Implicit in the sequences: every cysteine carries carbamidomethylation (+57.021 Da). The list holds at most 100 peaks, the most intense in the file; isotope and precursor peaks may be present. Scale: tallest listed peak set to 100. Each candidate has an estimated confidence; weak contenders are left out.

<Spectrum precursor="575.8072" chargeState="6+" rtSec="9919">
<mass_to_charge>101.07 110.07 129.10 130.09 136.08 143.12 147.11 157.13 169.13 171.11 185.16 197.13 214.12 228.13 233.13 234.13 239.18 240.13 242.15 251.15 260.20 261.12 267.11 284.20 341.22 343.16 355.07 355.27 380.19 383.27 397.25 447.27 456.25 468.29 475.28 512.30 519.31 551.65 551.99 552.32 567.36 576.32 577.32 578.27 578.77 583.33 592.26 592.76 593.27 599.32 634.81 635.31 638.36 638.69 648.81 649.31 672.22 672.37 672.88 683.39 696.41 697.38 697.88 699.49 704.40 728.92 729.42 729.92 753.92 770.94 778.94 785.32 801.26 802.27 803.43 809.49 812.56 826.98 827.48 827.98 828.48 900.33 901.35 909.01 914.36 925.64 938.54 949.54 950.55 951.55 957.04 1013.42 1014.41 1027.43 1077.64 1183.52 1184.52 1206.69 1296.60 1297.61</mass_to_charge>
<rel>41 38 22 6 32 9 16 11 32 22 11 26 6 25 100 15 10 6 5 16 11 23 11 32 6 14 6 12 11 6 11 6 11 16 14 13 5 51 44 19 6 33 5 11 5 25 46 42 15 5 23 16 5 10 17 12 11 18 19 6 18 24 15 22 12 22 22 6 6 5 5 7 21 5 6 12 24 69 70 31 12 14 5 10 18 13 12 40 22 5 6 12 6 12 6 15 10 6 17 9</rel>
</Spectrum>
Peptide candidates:
1. LGLVECMNHELLQPYPVLHEKPGDLVAHIK - 99%
Modifications: only the fixed ones | Chemical formula: C156H249N41O43S2 | Calculated monoisotopic mass: 3448.7999 Da | Precursor mass error: -0.1 ppm | Order taken from the database: L1-G2, C6-E10, L12-Q13, P14-Y15, P22-L25
Explained peaks: 147.11 (y1 +K), 260.20 (y2 +I), 397.25 (y3 +H), 468.29 (y4 +A), 567.36 (y5 +V), 949.54 (y9), 475.28 (y9^2), 1077.64 (y10 +K), 1206.69 (y11 +E), 672.37 (y12^2 +H), 728.92 (y13^2 +L), 519.31 (y14^3 +V), 826.98 (y15^2 +P), 551.65 (y15^3), 957.04 (y17^2 +PY), 638.36 (y17^3), 171.11 (b2 +LG), 284.20 (b3 +L), 383.27 (b4 +V), 512.30 (b5 +E), 1183.52 (b10), 592.26 (b10^2), 1296.60 (b11 +L), 648.81 (b11^2), 129.10 (y1-H2O), 130.09 (y1-NH3), 143.12 (a2), 355.27 (a4), 380.19 (int(HEL)), 447.27 (int(PVLH)), 704.40 (int(PVLHEK)), 101.07 (immonium Q), 110.07 (immonium H), 136.08 (immonium Y), 551.99 (y15^3 13C), 552.32 (y15^3 13C2), 592.76 (b10^2 13C), 593.27 (b10^2 13C2), 638.69 (y17^3 13C), 649.31 (b11^2 13C), 672.88 (y12^2 13C), 729.42 (y13^2 13C), 729.92 (y13^2 13C2), 827.48 (y15^2 13C), 827.98 (y15^2 13C2), 828.48 (y15^2 13C3), 950.55 (y9 13C), 951.55 (y9 13C2), 1184.52 (b10 13C), 1297.61 (b11 13C)

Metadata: Protease: trypsin. Spectrometer: Q Exactive.